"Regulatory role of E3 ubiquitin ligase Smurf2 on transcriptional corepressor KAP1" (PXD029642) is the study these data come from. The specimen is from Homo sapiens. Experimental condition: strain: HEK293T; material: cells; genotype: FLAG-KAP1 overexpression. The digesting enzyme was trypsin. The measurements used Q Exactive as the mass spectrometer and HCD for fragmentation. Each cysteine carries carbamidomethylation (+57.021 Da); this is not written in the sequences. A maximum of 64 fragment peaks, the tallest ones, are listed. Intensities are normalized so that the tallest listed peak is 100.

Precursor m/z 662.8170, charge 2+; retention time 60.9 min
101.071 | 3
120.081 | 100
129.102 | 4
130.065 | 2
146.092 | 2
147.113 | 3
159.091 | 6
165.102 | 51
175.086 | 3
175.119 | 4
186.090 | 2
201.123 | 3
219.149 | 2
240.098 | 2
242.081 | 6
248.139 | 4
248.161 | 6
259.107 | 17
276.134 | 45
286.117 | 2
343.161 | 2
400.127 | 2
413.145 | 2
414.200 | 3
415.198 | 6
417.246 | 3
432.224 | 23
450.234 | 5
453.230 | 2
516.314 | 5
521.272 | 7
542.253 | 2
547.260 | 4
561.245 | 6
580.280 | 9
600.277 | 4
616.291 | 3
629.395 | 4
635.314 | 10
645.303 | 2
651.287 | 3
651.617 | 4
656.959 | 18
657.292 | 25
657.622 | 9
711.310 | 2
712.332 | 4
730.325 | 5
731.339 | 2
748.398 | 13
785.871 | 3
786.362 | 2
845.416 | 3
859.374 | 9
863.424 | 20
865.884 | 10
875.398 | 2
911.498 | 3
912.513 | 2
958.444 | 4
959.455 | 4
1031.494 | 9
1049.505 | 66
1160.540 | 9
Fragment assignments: 147.113 (y1 +K) | 248.161 (y2 +T) | 450.234 (y3 +W(+15.99)) | 521.272 (y4 +A) | 635.314 (y5 +N) | 748.398 (y6 +L) | 863.424 (y7 +D) | 1049.505 (y8 +W) | 276.134 (b2 +FQ) | 875.398 (b7) | 129.102 (y1-H2O) | 432.224 (y3-H2O) | 845.416 (y7-H2O) | 1031.494 (y8-H2O) | 1160.540 (y9-NH3) | 580.280 (y9-H2O++) | 259.107 (b2-NH3) | 786.362 (b6-H2O) | 248.139 (a2) | 343.161 (int(DLN)) | 414.200 (int(DLNA)) | 415.198 (int(WDL)) | 101.071 (immonium Q) | 120.081 (immonium F) | 159.091 (immonium W)
Possible identities:
1. FQWDLNAW(+15.99)TK (0.90)
Mods: oxidation on W8
Molecular formula: C63H85N15O17
Precursor mass error: -4.0 ppm
Backbone bonds with an ion: 8 of 9
Source protein: Transcription intermediary factor 1-beta (TRIM28, Q13263)
Location: 391-400
Protein's organism: Homo sapiens
Measured neutral mass: 1323.619 Da
Order not fixed by the main ion series: F1-Q2